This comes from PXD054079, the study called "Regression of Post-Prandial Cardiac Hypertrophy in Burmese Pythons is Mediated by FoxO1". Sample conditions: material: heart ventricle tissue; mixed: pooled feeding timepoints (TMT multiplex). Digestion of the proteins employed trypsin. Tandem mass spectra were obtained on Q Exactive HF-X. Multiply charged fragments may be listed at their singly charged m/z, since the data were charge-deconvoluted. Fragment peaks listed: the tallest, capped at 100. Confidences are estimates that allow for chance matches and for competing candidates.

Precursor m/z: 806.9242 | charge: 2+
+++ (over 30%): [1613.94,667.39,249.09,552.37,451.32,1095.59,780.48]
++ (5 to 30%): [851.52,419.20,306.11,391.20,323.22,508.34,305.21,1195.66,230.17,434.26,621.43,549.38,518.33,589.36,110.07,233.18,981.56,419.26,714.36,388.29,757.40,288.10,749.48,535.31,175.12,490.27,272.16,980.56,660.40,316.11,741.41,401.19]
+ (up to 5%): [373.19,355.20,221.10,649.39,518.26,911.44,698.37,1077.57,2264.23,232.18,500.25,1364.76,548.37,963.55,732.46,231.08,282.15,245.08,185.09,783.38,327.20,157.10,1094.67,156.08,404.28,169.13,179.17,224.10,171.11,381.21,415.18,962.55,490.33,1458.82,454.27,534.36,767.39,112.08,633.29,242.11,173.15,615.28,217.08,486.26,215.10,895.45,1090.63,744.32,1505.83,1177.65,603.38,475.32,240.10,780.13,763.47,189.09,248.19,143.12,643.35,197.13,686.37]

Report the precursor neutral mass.
From (m/z − 1.00728) × 2 we get 1611.834 Da.

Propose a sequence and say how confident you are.
M[Oxidation]TGLVDEAIDTK[TMTpro] - almost certain, 99%

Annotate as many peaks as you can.
y3: 667.39
b2: 249.09
y2: 552.37
y1: 451.32
y7: 1095.59
y4: 780.48
y5: 851.52
b4: 419.20
b3: 306.11
a4: 391.20
whole tag: 305.21
b3-H2O: 288.10
a5: 490.27
int TGL: 272.16
y6: 980.56
int DEA: 316.11
b4-H2O: 401.19
b4-CH4SO: 355.20
a2: 221.10
y3-H2O: 649.39
b5: 518.26
y7-H2O: 1077.57
b5-H2O: 500.25
y10: 1364.76
b2-H2O: 231.08
int DE: 245.08
b2-CH4SO: 185.09
int GL: 171.11
int VDEA: 415.18
y6-H2O: 962.55
b5-CH4SO: 454.27
y2-H2O: 534.36
b6: 633.29
b3-CH4SO: 242.11
b6-H2O: 615.28
int DT: 217.08
int VD: 215.10
b7-H2O: 744.32
int DT-CO: 189.09
int GL-CO: 143.12